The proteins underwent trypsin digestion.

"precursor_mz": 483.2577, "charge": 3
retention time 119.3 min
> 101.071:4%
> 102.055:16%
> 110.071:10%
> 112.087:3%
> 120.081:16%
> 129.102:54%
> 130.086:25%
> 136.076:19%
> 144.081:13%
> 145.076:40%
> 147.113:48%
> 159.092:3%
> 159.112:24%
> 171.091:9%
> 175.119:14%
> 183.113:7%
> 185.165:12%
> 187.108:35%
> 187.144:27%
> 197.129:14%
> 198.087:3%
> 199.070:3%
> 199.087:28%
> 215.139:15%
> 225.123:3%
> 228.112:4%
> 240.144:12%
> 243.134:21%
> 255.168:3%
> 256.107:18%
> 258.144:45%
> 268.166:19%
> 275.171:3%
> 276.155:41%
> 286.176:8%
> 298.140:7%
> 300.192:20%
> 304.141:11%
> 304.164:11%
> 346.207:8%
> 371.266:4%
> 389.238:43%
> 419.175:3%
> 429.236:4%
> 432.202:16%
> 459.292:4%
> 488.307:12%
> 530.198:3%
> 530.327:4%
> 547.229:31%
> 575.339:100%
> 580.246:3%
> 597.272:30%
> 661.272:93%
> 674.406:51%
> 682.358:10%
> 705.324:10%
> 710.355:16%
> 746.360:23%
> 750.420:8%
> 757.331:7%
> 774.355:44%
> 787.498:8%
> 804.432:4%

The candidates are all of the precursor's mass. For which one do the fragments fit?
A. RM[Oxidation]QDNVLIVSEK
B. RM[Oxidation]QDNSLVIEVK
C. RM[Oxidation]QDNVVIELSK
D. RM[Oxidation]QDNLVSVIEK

Candidate D, RM[Oxidation]QDNLVSVIEK.

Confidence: high
Ions assigned:
y1	147.11
y2	276.16
y3	389.24
y4	488.31
y5	575.34
y6	674.41
y7	787.50
b2	304.14
b3	432.20
b4	547.23
b5	661.27
b6	774.36
y1-H2O	129.10
y1-NH3	130.09
y2-H2O	258.14
b2-CH4SO	240.14
b4-NH3	530.20
b5-CH4SO	597.27
b6-CH4SO	710.36
b6-NH3	757.33
a6	746.36
internal VS-CO	159.11
internal VS	187.11
internal IE-CO	215.14
internal IE-H2O	225.12
internal IE	243.13
internal VSV-H2O	268.17
internal VSV	286.18
internal LVS	300.19
internal SVIE	429.24
imm Q	101.07
imm E	102.06
imm R-NH3	112.09